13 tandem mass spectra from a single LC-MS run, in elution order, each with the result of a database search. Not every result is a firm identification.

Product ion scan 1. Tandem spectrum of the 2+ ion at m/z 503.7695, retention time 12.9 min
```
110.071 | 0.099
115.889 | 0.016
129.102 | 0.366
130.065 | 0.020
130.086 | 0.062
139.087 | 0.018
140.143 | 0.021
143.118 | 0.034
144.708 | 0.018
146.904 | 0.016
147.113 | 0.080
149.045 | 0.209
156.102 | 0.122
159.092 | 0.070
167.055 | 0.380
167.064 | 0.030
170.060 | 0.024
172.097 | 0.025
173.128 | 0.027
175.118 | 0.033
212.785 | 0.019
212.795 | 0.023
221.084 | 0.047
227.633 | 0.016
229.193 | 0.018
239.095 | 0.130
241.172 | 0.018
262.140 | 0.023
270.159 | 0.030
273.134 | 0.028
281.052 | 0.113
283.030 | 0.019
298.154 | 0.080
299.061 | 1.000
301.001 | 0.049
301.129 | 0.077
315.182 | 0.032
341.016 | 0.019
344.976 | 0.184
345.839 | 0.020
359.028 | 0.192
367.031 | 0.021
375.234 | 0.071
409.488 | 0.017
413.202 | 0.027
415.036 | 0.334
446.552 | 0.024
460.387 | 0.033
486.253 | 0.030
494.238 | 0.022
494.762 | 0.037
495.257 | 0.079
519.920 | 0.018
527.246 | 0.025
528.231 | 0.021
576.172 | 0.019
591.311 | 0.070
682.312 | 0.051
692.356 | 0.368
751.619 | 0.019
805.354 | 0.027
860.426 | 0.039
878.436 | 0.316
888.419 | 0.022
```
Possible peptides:
- KWTSEK[Lactyl]R | probable, 90%
Fragment ions: y1 at 175.118 | y2 at 375.234 | y4 at 591.311 | y5 at 692.356 | y6 at 878.436 | b2 at 315.182 | y6-18 at 860.426 | b2-17 at 298.154 | precursor-18^2 at 494.762 | precursor-17^2 at 495.257 | imm W at 159.092

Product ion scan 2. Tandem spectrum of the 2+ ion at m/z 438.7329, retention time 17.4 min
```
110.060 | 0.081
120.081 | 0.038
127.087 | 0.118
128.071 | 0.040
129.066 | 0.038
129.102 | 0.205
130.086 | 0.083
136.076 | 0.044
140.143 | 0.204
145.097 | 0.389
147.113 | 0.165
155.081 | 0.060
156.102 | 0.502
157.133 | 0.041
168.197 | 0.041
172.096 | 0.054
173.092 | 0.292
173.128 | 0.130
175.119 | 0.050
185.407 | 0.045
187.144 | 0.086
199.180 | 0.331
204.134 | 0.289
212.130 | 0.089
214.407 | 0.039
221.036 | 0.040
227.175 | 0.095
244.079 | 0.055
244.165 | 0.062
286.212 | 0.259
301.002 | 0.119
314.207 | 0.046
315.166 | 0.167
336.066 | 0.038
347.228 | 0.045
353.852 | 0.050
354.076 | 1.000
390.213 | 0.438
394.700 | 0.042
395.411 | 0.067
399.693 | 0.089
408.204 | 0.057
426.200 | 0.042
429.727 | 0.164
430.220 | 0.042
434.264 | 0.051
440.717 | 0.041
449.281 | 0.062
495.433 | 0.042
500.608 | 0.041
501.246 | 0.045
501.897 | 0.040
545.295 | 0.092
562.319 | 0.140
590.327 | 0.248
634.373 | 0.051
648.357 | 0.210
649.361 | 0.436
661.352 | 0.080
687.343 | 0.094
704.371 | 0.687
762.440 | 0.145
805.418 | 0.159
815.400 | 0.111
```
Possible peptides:
- ATNK[Lactyl]WGK | probable, 90%
Fragment ions: y1 at 147.113 | y2 at 204.134 | y3 at 390.213 | y4 at 590.327 | y5 at 704.371 | y6 at 805.418 | b2 at 173.092 | y1-18 at 129.102 | y1-17 at 130.086 | y5-17 at 687.343 | y6-17^2 at 394.700 | b2-18 at 155.081 | a2 at 145.097 | precursor-18^2 at 429.727 | precursor-17^2 at 430.220 | int. NK[Lactyl]W at 501.246

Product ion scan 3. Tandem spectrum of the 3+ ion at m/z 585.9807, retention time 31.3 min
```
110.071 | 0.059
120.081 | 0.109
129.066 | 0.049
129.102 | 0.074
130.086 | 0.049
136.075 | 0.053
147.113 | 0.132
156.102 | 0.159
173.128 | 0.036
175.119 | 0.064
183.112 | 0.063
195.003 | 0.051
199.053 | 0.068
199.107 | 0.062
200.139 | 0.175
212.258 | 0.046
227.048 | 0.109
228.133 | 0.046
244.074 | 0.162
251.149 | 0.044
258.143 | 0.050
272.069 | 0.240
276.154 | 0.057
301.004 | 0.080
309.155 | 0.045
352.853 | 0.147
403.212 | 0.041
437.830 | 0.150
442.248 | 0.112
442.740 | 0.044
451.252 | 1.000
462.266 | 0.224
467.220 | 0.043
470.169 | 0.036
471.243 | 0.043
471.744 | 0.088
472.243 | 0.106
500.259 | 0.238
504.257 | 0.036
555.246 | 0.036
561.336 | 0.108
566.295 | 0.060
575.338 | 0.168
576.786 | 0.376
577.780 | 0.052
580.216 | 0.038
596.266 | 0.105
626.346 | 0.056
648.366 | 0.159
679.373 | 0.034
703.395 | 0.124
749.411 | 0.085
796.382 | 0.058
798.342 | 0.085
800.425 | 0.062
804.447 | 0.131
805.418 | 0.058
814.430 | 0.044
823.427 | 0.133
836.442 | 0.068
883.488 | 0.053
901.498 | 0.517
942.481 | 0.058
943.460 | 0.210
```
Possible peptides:
- LHK[Lactyl]LDSGPSTSVSVTR | probable, 85%
Fragment ions: y1 at 175.119 | y4 at 462.266 | y5 at 561.336 | y6 at 648.366 | y7 at 749.411 | y8 at 836.442 | b2 at 251.149 | b5 at 679.373 | b7 at 823.427 | b9^2 at 504.257 | b7-18 at 805.418 | b7-18^2 at 403.212 | imm H at 110.071

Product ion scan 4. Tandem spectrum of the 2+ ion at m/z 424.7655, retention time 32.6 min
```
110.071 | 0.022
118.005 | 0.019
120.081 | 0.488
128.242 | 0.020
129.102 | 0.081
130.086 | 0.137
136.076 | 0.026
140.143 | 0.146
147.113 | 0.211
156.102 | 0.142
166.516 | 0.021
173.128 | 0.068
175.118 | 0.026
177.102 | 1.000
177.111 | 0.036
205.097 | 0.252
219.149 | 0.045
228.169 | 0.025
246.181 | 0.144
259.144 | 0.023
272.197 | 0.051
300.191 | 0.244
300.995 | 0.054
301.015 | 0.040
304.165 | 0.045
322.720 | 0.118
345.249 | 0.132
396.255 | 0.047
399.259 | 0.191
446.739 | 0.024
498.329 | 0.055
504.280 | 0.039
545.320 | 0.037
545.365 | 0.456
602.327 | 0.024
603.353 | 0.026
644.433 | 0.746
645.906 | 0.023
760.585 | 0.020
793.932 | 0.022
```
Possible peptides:
- GFVK[Lactyl]VVK | probable, 90%
Fragment ions: y1 at 147.113 | y2 at 246.181 | y3 at 345.249 | y4 at 545.365 | y5 at 644.433 | y5^2 at 322.720 | y6^2 at 396.255 | b2 at 205.097 | b3 at 304.165 | b4 at 504.280 | b5 at 603.353 | y1-18 at 129.102 | y1-17 at 130.086 | y2-18 at 228.169 | a2 at 177.102 | int. VK[Lactyl]-28 at 272.197 | int. VK[Lactyl] at 300.191 | int. VK[Lactyl]V at 399.259 | int. VK[Lactyl]VV at 498.329 | imm F at 120.081

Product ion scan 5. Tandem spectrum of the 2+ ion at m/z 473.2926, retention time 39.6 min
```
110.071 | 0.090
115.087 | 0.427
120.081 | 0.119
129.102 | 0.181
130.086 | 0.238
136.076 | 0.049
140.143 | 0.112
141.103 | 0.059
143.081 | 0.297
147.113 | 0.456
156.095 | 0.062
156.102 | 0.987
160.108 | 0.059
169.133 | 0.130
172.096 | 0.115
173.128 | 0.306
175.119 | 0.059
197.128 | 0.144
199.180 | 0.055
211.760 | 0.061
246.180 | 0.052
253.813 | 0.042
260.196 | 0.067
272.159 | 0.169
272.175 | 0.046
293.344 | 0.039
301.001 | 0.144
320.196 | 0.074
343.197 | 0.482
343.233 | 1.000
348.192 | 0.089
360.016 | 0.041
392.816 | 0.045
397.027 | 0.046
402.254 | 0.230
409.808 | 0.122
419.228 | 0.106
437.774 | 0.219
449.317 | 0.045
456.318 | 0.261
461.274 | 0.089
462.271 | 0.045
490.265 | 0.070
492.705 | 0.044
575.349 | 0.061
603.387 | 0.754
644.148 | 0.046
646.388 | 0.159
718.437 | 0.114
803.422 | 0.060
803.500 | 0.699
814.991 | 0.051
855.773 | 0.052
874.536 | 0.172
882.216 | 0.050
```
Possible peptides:
- AAK[Lactyl]FLPVK | probable, 90%
Fragment ions: y1 at 147.113 | y2 at 246.180 | y3 at 343.233 | y4 at 456.318 | y5 at 603.387 | y6 at 803.500 | y6^2 at 402.254 | y7 at 874.536 | y7^2 at 437.774 | b2 at 143.081 | b3 at 343.197 | b4 at 490.265 | y1-18 at 129.102 | y1-17 at 130.086 | a2 at 115.087 | a4 at 462.271 | int. PV-28 at 169.133 | int. PV at 197.128 | int. AK[Lactyl] at 272.159 | int. K[Lactyl]F-28 at 320.196 | int. K[Lactyl]F at 348.192 | int. AK[Lactyl]F at 419.228 | int. K[Lactyl]FL at 461.274 | imm F at 120.081

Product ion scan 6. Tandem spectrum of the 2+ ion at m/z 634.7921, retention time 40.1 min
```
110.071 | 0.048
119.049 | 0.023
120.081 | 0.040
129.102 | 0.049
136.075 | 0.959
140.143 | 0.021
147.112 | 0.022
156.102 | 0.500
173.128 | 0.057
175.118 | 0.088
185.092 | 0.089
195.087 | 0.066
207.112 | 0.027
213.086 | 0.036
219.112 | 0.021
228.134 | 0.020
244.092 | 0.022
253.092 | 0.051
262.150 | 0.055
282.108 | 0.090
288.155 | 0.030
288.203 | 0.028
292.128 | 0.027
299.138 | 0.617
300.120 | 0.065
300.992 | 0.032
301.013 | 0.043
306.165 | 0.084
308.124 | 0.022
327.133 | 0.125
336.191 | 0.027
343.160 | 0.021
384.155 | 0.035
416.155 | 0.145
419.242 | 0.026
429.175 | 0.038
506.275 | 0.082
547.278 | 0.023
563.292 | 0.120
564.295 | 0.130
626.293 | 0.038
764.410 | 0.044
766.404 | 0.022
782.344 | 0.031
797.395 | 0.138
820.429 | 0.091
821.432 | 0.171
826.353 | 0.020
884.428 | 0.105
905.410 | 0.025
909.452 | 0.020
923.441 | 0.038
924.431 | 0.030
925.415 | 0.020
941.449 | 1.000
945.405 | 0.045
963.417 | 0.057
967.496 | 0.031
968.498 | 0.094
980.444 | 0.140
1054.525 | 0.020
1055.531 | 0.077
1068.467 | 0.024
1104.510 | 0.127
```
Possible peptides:
- YYGSYQSMLR at M+1 | confident, 99%
Fragment ions: y1 at 175.118 | y2 at 288.203 | y3 at 419.242 | y4 at 506.275 | y6 at 797.395 | y7 at 884.428 | y8 at 941.449 | y9 at 1104.510 | b2 at 327.133 | b3 at 384.155 | y8-18 at 923.441 | a2 at 299.138 | int. YQ at 292.128 | int. YGS at 308.124 | imm Y at 136.075

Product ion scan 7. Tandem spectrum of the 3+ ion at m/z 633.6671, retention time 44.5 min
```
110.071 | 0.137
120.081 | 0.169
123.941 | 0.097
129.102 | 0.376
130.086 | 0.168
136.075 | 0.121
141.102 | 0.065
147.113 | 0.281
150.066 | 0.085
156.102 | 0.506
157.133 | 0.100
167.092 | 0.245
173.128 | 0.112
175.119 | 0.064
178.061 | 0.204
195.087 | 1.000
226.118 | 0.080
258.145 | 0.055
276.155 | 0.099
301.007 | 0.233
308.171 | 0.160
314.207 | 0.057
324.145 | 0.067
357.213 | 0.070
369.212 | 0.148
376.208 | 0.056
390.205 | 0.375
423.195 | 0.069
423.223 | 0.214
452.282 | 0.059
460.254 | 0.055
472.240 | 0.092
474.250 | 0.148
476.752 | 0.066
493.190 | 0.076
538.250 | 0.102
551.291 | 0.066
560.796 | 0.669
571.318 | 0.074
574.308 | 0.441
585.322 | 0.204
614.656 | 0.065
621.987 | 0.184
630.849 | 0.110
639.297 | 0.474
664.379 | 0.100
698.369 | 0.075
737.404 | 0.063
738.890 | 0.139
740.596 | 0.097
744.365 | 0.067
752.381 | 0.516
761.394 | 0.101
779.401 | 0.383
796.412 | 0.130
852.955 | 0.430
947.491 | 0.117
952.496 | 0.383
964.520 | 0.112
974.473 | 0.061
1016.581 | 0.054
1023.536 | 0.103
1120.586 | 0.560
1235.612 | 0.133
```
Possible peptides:
- GHLDKLDPAK[Lactyl]ITDFEK | probable, 90%
Fragment ions: y1 at 147.113 | y2 at 276.155 | y3 at 423.223 | y4 at 538.250 | y5 at 639.297 | y6 at 752.381 | y7 at 952.496 | y7^2 at 476.752 | y8 at 1023.536 | y9 at 1120.586 | y9^2 at 560.796 | y10 at 1235.612 | y13^2 at 796.412 | y14^2 at 852.955 | y15^3 at 614.656 | b2 at 195.087 | b3 at 308.171 | b4 at 423.195 | b5 at 551.291 | b6 at 664.379 | b7 at 779.401 | b7^2 at 390.205 | b9 at 947.491 | b9^2 at 474.250 | b10^2 at 574.308 | b11^2 at 630.849 | b13^2 at 738.890 | y1-18 at 129.102 | y1-17 at 130.086 | y2-18 at 258.145 | b7-18 at 761.394 | a2 at 167.092 | int. K[Lactyl]I at 314.207 | int. LDK at 357.213 | int. PAK[Lactyl] at 369.212 | int. DKLD at 472.240 | int. TDFE at 493.190 | int. PAK[Lactyl]ITD at 698.369 | imm H at 110.071 | imm F at 120.081

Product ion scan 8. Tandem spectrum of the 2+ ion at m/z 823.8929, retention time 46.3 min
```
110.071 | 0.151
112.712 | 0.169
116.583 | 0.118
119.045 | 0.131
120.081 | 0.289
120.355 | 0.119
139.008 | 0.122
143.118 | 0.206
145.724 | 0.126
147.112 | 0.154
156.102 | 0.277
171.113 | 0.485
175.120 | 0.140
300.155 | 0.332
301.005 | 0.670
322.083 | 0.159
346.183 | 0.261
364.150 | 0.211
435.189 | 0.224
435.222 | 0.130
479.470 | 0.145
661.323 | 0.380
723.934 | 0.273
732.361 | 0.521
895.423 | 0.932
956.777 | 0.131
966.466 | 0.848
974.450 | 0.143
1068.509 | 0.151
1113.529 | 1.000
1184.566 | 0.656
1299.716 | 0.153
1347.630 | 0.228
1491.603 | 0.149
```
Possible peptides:
- VAEYAFAYAK[Lactyl]DNGR | probable, 90%
Fragment ions: y1 at 175.120 | y3 at 346.183 | y5 at 661.323 | y6 at 732.361 | y7 at 895.423 | y8 at 966.466 | y9 at 1113.529 | y10 at 1184.566 | y11 at 1347.630 | b2 at 171.113 | b3 at 300.155 | a2 at 143.118 | int. AEY at 364.150 | int. AEYA at 435.189 | int. YAK[Lactyl] at 435.222 | imm F at 120.081

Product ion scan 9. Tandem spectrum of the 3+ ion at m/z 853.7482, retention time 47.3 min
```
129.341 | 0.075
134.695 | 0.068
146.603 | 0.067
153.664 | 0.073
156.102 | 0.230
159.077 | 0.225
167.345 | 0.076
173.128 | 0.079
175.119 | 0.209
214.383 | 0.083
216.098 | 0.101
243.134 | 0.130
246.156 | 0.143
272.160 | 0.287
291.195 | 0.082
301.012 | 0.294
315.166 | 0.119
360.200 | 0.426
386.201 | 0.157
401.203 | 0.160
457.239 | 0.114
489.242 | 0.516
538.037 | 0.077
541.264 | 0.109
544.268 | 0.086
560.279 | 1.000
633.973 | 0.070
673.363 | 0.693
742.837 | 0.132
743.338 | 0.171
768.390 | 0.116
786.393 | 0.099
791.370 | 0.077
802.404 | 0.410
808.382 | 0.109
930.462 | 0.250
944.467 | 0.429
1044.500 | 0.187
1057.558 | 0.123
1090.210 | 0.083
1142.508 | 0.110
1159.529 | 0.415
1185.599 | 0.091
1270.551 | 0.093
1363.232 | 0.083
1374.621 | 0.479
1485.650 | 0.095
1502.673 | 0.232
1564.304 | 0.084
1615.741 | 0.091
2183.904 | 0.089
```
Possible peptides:
- SAIESAANK[Lactyl]LQSQDNQELAENAR | probable, 90%
Fragment ions: y1 at 175.119 | y2 at 246.156 | y3 at 360.200 | y4 at 489.242 | y5 at 560.279 | y6 at 673.363 | y7 at 802.404 | y8 at 930.462 | y9 at 1044.500 | y10 at 1159.529 | y12 at 1374.621 | y13 at 1502.673 | y14^2 at 808.382 | b2 at 159.077 | b3 at 272.160 | b4 at 401.203 | b9 at 944.467 | b10 at 1057.558 | b11 at 1185.599 | y10-17 at 1142.508 | y11-17 at 1270.551 | y13-17 at 1485.650 | y13-18^2 at 742.837 | y13-17^2 at 743.338 | b6-18 at 541.264 | int. QS at 216.098 | int. IE at 243.134 | int. NK[Lactyl] at 315.166 | int. ANK[Lactyl] at 386.201 | int. AANK[Lactyl] at 457.239

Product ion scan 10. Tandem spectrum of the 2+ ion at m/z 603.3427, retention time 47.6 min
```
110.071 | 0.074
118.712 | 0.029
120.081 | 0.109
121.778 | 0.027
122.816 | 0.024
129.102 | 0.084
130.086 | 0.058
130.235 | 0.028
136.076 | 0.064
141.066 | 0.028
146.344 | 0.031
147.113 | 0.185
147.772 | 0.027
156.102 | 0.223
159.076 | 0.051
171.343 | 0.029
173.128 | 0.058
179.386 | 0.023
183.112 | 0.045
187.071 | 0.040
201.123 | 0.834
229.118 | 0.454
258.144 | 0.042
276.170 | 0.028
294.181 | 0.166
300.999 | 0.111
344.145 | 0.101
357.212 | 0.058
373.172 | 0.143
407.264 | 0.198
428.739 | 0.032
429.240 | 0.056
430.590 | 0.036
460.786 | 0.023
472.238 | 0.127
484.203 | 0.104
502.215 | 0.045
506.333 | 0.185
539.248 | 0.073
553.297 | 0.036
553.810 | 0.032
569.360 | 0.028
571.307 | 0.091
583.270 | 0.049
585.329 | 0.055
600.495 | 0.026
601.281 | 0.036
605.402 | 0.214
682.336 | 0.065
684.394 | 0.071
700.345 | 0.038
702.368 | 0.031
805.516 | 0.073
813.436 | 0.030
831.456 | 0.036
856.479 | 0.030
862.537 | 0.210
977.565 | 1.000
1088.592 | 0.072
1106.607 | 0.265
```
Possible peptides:
- VEDGK[Lactyl]VVLFK | probable, 90%
Fragment ions: y1 at 147.113 | y2 at 294.181 | y3 at 407.264 | y4 at 506.333 | y5 at 605.402 | y6 at 805.516 | y7 at 862.537 | y8 at 977.565 | y9 at 1106.607 | y9^2 at 553.810 | b2 at 229.118 | b3 at 344.145 | b5 at 601.281 | b6 at 700.345 | y1-18 at 129.102 | y1-17 at 130.086 | y2-18 at 276.170 | y9-18 at 1088.592 | b5-18 at 583.270 | b6-18 at 682.336 | a2 at 201.123 | int. GK[Lactyl] at 258.144 | int. GK[Lactyl]V at 357.212 | int. DGK[Lactyl] at 373.172 | int. DGK[Lactyl]V at 472.238 | int. EDGK[Lactyl] at 502.215 | imm F at 120.081

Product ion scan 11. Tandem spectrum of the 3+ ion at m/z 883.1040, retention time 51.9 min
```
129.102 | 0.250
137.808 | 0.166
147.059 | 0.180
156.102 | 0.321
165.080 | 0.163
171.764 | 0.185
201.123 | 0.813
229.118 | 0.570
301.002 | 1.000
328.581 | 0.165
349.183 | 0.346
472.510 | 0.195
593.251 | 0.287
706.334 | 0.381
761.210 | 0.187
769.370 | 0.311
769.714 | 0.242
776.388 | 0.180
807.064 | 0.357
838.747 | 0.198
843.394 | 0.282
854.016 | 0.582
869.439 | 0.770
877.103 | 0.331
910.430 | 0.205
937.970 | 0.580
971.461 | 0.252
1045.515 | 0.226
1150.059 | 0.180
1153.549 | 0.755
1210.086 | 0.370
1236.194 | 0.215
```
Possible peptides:
- DILSESQHPGGLEK[Lactyl]IQHLEDSSR | unlikely, 35%
Fragment ions: y3 at 349.183 | y5 at 593.251 | y6 at 706.334 | y7 at 843.394 | y8 at 971.461 | y15^2 at 869.439 | y16^2 at 937.970 | y18^2 at 1045.515 | y20^2 at 1153.549 | y20^3 at 769.370 | y21^2 at 1210.086 | y21^3 at 807.064 | b2 at 229.118 | b8 at 910.430 | b20^2 at 1150.059 | a2 at 201.123 | precursor-18^3 at 877.103

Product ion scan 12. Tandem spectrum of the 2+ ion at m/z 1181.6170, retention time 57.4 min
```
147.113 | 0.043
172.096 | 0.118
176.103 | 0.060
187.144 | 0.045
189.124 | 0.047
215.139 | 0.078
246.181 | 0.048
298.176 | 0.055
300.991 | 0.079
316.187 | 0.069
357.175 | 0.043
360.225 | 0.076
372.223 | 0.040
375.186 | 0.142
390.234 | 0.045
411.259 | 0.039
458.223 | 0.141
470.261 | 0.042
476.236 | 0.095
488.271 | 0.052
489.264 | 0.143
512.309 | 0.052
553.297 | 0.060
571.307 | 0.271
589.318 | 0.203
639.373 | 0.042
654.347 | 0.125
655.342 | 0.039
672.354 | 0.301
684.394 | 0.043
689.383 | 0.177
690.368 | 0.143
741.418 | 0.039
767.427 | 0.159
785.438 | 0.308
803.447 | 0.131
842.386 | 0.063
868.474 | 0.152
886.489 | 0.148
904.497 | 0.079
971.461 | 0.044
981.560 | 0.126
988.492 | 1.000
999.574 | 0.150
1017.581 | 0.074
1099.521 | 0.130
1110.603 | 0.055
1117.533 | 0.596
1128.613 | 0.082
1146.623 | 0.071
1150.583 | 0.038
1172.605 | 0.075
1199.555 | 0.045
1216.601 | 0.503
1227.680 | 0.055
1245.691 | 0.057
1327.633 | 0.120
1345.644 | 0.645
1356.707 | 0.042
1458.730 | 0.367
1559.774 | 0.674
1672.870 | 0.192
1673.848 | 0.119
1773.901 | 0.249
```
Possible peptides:
- TLTGK[hydroxyisobutyryl]TITLEVEPSDSIENVK at M+2 | probable, 90%
Fragment ions: y1 at 147.113 | y2 at 246.181 | y3 at 360.225 | y4 at 489.264 | y6 at 689.383 | y9 at 988.492 | y10 at 1117.533 | y11 at 1216.601 | y12 at 1345.644 | y13 at 1458.730 | y14 at 1559.774 | y15 at 1672.870 | y16 at 1773.901 | b2 at 215.139 | b3 at 316.187 | y6-17 at 672.354 | y9-17 at 971.461 | y10-18 at 1099.521 | y12-18 at 1327.633 | b3-18 at 298.176 | a2 at 187.144 | int. IEN at 357.175

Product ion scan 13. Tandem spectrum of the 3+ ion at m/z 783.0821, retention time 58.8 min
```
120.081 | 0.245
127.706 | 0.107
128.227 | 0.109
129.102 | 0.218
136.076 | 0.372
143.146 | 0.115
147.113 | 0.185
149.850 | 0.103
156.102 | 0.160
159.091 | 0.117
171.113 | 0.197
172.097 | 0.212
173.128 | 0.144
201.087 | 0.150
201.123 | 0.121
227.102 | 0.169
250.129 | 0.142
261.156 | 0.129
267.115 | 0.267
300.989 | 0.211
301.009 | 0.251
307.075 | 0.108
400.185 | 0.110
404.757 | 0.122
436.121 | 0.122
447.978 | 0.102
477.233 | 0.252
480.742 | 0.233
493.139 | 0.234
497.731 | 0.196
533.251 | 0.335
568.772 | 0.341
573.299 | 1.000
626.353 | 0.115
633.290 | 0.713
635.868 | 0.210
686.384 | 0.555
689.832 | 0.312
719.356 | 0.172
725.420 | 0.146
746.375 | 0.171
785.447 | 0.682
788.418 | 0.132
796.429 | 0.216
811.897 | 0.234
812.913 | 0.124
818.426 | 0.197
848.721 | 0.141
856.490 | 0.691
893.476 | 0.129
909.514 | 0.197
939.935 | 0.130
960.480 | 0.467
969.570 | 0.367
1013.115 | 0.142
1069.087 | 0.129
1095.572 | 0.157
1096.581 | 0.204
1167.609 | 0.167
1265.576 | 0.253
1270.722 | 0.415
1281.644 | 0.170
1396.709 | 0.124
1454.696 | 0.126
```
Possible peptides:
- NHK[Lactyl]VQGEEAAELLAVLPETAR | possible, 40%
Fragment ions: y5 at 573.299 | y6 at 686.384 | y7 at 785.447 | y8 at 856.490 | y9 at 969.570 | b8^2 at 497.731 | b9^2 at 533.251 | b10^2 at 568.772 | b11 at 1265.576 | b11^2 at 633.290 | b12^2 at 689.832 | b13^2 at 746.375

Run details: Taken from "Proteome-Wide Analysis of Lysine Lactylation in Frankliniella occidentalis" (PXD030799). Taxonomy: Frankliniella sp. BIOUG14947-G11. Experimental condition: material: whole insect; extract: anti-lactyllysine immunoaffinity enrichment. The enzyme used for digestion was trypsin. Instrument used: Q Exactive HF. Fragmentation used: HCD.